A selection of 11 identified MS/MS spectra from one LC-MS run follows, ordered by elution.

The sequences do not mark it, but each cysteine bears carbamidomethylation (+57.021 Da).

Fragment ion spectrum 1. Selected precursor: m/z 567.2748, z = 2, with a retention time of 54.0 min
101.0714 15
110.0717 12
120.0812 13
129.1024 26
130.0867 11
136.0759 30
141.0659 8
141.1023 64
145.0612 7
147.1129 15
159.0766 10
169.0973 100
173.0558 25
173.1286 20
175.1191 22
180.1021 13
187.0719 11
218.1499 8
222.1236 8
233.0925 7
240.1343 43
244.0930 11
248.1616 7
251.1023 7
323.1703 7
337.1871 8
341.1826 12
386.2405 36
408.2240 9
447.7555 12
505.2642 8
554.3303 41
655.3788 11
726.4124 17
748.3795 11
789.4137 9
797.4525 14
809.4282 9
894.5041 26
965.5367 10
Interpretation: ADQASMQNIR (confidence 90%)
Precursor error: +4.9 ppm
Cleavages seen: 3 of 9
Peak labels:
* 101.0714 = immonium Q
* 159.0766 = a(2)
* 175.1191 = y(1)
* 187.0719 = b(2)
* 748.3795 = y(6)

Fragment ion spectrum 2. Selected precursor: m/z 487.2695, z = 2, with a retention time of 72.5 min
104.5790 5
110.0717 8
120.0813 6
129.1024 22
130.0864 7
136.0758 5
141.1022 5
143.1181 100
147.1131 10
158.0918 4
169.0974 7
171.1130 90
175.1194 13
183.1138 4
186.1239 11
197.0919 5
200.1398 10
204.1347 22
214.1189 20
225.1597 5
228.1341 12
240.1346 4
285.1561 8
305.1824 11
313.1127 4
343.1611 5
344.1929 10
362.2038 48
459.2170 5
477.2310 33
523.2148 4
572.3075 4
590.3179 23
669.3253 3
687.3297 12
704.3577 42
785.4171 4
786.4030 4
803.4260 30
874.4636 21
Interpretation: VAVNLDGTGK (confidence 99%)
Precursor error: +0.4 ppm
Cleavages seen: 9 of 9
Peak labels:
* 129.1024 = y(1)-H2O
* 130.0864 = y(1)-NH3
* 143.1181 = a(2)
* 147.1131 = y(1)
* 171.1130 = b(2)
* 186.1239 = y(2)-H2O
* 200.1398 = int(NL-CO)
* 204.1347 = y(2)
* 214.1189 = int(VN)
* 228.1341 = int(NL)
* 285.1561 = int(AVN)
* 305.1824 = y(3)
* 343.1611 = int(NLD)
* 344.1929 = y(4)-H2O
* 362.2038 = y(4)
* 459.2170 = y(5)-H2O
* 477.2310 = y(5)
* 572.3075 = y(6)-H2O
* 590.3179 = y(6)
* 687.3297 = y(7)-NH3
* 704.3577 = y(7)
* 785.4171 = y(8)-H2O
* 786.4030 = y(8)-NH3
* 803.4260 = y(8)
* 874.4636 = y(9)

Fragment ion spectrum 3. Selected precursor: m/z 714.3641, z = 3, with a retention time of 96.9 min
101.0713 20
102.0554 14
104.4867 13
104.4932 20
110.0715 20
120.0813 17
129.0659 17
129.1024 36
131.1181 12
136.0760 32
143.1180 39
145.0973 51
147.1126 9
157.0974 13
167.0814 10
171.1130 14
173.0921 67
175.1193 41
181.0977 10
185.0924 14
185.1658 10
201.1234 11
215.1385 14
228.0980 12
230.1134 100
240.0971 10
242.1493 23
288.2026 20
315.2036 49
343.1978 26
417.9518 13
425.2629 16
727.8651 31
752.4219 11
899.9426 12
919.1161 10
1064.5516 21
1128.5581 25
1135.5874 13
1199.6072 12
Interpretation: TAGIVGTSPSAAGTAM[+15.9949]AQQHLR (confidence 90%)
Precursor error: +0.5 ppm
Cleavages seen: 10 of 21
Peak labels:
* 101.0713 = immonium Q
* 110.0715 = immonium H
* 129.0659 = int(AG)
* 129.1024 = int(VG-CO)
* 143.1180 = int(GI-CO)
* 145.0973 = a(2)
* 157.0974 = int(VG)
* 167.0814 = int(SP-H2O)
* 171.1130 = int(GI)
* 173.0921 = b(2)
* 175.1193 = y(1)
* 185.0924 = int(SP)
* 230.1134 = b(3)
* 242.1493 = int(AGI)
* 288.2026 = y(2)
* 315.2036 = a(4)
* 343.1978 = b(4)
* 425.2629 = y(3)
* 727.8651 = y(14) 2+
* 752.4219 = y(6)
* 899.9426 = y(18) 2+
* 1128.5581 = y(10)
* 1199.6072 = y(11)

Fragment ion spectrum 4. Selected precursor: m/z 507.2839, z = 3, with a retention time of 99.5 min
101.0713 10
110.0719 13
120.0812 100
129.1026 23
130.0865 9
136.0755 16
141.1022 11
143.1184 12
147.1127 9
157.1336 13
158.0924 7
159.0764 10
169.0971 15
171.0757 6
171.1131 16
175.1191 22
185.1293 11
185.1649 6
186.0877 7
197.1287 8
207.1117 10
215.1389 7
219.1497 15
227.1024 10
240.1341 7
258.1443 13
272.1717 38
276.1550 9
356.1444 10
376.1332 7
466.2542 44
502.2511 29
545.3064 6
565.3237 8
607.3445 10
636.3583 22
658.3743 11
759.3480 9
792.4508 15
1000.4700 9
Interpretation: LGSTALGQGVAVPHGR (confidence 90%)
Precursor error: +2.1 ppm
Cleavages seen: 7 of 15
Peak labels:
* 101.0713 = immonium Q
* 110.0719 = immonium H
* 143.1184 = a(2)
* 158.0924 = y(1)-NH3
* 171.1131 = b(2)
* 175.1191 = y(1)
* 240.1341 = b(3)-H2O
* 258.1443 = b(3)
* 466.2542 = y(4)
* 565.3237 = y(5)
* 636.3583 = y(6)
* 792.4508 = y(8)

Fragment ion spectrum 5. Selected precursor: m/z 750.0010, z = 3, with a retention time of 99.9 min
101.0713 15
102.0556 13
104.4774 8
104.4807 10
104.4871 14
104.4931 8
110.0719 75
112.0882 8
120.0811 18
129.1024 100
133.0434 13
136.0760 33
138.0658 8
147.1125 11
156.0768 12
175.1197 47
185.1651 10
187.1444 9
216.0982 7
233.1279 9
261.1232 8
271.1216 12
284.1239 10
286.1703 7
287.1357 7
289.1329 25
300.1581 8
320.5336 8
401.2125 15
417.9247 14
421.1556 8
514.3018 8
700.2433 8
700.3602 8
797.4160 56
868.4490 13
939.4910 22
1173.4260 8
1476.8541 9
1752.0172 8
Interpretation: KCPYCDFNSHAAPGEIPER (confidence 90%)
Precursor error: -1.1 ppm
Cleavages seen: 8 of 18
Peak labels:
* 102.0556 = immonium E
* 110.0719 = immonium H
* 112.0882 = immonium R-NH3
* 120.0811 = immonium F
* 133.0434 = immonium C(cam)
* 136.0760 = immonium Y
* 175.1197 = y(1)
* 233.1279 = int(PY-CO)
* 261.1232 = int(PY)
* 271.1216 = b(2)-H2O
* 284.1239 = int(PGE)
* 287.1357 = y(2)-NH3
* 289.1329 = b(2)
* 300.1581 = int(GEI)
* 401.2125 = y(3)
* 421.1556 = int(CPY)
* 514.3018 = y(4)
* 700.3602 = y(6)
* 797.4160 = y(7)
* 868.4490 = y(8)
* 939.4910 = y(9)

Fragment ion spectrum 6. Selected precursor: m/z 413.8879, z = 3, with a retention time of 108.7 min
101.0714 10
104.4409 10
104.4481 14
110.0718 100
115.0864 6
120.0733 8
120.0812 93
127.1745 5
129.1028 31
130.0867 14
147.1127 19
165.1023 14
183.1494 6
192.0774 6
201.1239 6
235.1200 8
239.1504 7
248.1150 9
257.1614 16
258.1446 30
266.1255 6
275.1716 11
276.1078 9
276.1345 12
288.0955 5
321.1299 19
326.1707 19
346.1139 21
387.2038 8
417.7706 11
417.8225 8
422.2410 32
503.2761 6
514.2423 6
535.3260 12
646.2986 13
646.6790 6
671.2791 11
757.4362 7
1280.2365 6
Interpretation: NGAHPLDLFQK (confidence 90%)
Precursor error: +0.9 ppm
Cleavages seen: 4 of 10
Peak labels:
* 101.0714 = immonium Q
* 110.0718 = immonium H
* 120.0812 = immonium F
* 129.1028 = y(1)-H2O
* 130.0867 = y(1)-NH3
* 147.1127 = y(1)
* 235.1200 = int(HP)
* 257.1614 = y(2)-H2O
* 258.1446 = y(2)-NH3
* 266.1255 = int(GAH)
* 275.1716 = y(2)
* 276.1345 = int(FQ)
* 326.1707 = int(PLD)
* 422.2410 = y(3)
* 535.3260 = y(4)

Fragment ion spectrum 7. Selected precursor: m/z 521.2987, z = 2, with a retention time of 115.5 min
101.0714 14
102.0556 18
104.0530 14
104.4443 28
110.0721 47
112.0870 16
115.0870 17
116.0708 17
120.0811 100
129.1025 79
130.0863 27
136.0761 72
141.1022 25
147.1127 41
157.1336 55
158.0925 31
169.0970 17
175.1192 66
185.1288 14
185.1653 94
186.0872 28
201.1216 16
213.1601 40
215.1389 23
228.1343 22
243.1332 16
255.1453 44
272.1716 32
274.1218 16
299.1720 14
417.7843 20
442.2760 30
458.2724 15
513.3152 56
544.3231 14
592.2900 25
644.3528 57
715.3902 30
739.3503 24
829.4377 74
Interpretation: VLNAMAAVPR (confidence 99%)
Precursor error: +2.6 ppm
Cleavages seen: 7 of 9
Peak labels:
* 104.0530 = immonium M
* 112.0870 = immonium R-NH3
* 158.0925 = y(1)-NH3
* 175.1192 = y(1)
* 185.1653 = a(2)
* 186.0872 = int(NA)
* 213.1601 = b(2)
* 228.1343 = int(LN)
* 255.1453 = y(2)-NH3
* 272.1716 = y(2)
* 274.1218 = int(AMA)
* 299.1720 = int(LNA)
* 442.2760 = y(4)
* 513.3152 = y(5)
* 644.3528 = y(6)
* 715.3902 = y(7)
* 829.4377 = y(8)

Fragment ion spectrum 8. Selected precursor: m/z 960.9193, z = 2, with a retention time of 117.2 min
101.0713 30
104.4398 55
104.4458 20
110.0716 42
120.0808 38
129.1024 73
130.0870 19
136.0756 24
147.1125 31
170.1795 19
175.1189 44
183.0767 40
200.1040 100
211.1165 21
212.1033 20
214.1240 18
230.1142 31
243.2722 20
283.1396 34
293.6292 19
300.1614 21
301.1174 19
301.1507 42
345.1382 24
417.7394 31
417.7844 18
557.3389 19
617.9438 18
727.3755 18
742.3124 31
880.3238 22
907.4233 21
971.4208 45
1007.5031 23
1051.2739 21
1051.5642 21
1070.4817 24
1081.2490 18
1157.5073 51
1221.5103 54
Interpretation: AQTQDGVSYTQFM[+15.9949]DDAK (confidence 90%)
Precursor error: +1.7 ppm
Cleavages seen: 6 of 16
Peak labels:
* 101.0713 = immonium Q
* 120.0808 = immonium F
* 129.1024 = y(1)-H2O
* 130.0870 = y(1)-NH3
* 136.0756 = immonium Y
* 147.1125 = y(1)
* 183.0767 = b(2)-NH3
* 200.1040 = b(2)
* 283.1396 = b(3)-H2O
* 301.1174 = int(QDG)
* 301.1507 = b(3)
* 742.3124 = y(6)
* 907.4233 = y(8)-CH4SO
* 971.4208 = y(8)
* 1070.4817 = y(9)-CH4SO
* 1157.5073 = y(10)-CH4SO
* 1221.5103 = y(10)

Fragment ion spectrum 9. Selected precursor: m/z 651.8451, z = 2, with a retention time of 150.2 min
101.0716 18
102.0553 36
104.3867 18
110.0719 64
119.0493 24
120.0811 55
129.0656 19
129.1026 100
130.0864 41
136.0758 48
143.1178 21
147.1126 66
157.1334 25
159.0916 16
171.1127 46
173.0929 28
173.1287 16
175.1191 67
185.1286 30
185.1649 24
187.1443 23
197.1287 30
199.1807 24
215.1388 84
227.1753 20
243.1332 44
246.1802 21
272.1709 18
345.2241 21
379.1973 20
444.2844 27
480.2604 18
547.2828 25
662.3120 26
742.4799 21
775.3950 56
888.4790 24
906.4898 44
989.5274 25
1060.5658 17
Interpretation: ELATIIDSDAVR (confidence 99%)
Precursor error: -5.4 ppm
Cleavages seen: 8 of 11
Peak labels:
* 102.0553 = a(1)
* 175.1191 = y(1)
* 215.1388 = a(2)
* 243.1332 = b(2)
* 345.2241 = y(3)
* 379.1973 = y(7)-H2O 2+
* 547.2828 = y(5)
* 662.3120 = y(6)
* 775.3950 = y(7)
* 888.4790 = y(8)
* 989.5274 = y(9)
* 1060.5658 = y(10)

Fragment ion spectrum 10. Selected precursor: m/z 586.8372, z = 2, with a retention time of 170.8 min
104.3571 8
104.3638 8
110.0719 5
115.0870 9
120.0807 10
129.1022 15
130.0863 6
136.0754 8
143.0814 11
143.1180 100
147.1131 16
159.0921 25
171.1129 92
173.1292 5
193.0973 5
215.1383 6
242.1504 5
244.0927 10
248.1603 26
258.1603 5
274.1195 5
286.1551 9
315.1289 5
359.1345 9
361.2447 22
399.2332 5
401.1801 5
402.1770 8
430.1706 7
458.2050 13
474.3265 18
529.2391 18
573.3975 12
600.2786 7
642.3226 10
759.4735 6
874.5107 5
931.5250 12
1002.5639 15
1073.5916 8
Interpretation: VAAGDWVILTK (confidence 99%)
Precursor error: -0.2 ppm
Cleavages seen: 10 of 10
Peak labels:
* 115.0870 = int(AA-CO)
* 129.1022 = y(1)-H2O
* 130.0863 = y(1)-NH3
* 143.0814 = int(AA)
* 143.1180 = a(2)
* 147.1131 = y(1)
* 159.0921 = immonium W
* 171.1129 = b(2)
* 215.1383 = int(LT)
* 242.1504 = b(3)
* 244.0927 = int(AGD)
* 248.1603 = y(2)
* 258.1603 = int(WV-CO)
* 286.1551 = int(WV)
* 315.1289 = int(AAGD)
* 359.1345 = int(GDW)
* 361.2447 = y(3)
* 401.1801 = int(DWV)
* 430.1706 = int(AGDW)
* 458.2050 = int(GDWV)
* 474.3265 = y(4)
* 573.3975 = y(5)
* 600.2786 = b(6)
* 759.4735 = y(6)
* 874.5107 = y(7)
* 931.5250 = y(8)
* 1002.5639 = y(9)
* 1073.5916 = y(10)

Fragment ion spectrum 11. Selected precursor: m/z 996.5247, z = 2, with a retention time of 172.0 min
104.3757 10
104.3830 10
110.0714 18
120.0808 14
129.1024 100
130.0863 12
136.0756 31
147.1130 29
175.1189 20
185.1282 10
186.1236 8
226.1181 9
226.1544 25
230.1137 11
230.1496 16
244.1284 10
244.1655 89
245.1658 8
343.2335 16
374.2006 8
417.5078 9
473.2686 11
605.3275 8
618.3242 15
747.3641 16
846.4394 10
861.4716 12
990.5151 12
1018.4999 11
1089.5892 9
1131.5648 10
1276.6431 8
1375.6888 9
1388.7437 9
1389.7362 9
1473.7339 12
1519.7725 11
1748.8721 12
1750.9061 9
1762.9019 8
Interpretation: TKGSVMDALVEAGKFDVPK (confidence 99%)
Precursor error: -2.5 ppm
Cleavages seen: 11 of 18
Peak labels:
* 120.0808 = immonium F
* 129.1024 = y(1)-H2O
* 130.0863 = y(1)-NH3
* 147.1130 = y(1)
* 185.1282 = int(AL)
* 186.1236 = int(KG)
* 226.1181 = int(GSV-H2O)
* 226.1544 = y(2)-H2O
* 230.1496 = b(2)
* 244.1284 = int(GSV)
* 244.1655 = y(2)
* 343.2335 = y(3)
* 374.2006 = b(4)
* 473.2686 = b(5)
* 605.3275 = y(5)
* 861.4716 = y(8)
* 990.5151 = y(9)
* 1089.5892 = y(10)
* 1131.5648 = b(11)
* 1388.7437 = y(13)
* 1389.7362 = y(13) 13C
* 1519.7725 = y(14)
* 1748.8721 = b(17)
* 1762.9019 = y(17)

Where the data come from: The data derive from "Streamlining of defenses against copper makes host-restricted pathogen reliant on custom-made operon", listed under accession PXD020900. Sample from Bordetella bronchiseptica. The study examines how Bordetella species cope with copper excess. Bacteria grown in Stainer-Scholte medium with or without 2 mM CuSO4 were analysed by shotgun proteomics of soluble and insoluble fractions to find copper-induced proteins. Experimental condition: material: cells; medium: Stainer-Scholte medium. The digestion used trypsin. Recorded on Q Exactive.